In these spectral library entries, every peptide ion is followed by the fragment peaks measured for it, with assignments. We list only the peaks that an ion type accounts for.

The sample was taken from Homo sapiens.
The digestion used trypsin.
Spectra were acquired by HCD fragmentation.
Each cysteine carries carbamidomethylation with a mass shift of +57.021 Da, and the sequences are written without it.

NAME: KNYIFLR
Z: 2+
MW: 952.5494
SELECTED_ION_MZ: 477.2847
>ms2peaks
[120.082, 11][F immonium] [136.076, 5][Y immonium] [158.093, 4][y1-17] [175.120, 22][y1] [226.120, 15][b2-17] [233.166, 4][int(IF-28)] [243.147, 5][b2] [249.161, 3][int(YI-28)]
[250.120, 6][int(NY-28)] [261.161, 5][int(IF)] [271.177, 5][y2-17] [277.156, 3][int(YI)] [278.115, 6][int(NY)] [288.204, 4][y2] [388.200, 3][b3-18] [389.185, 4][b3-17]
[391.199, 8][int(NYI)] [406.209, 3][b3] [418.247, 9][y3-17] [435.274, 27][y3] [468.772, 13][prec-17^2] [548.358, 27][y4] [711.422, 59][y5] [808.441, 10][y6-17]
[825.465, 100][y6]
$$$$
Confidence: very high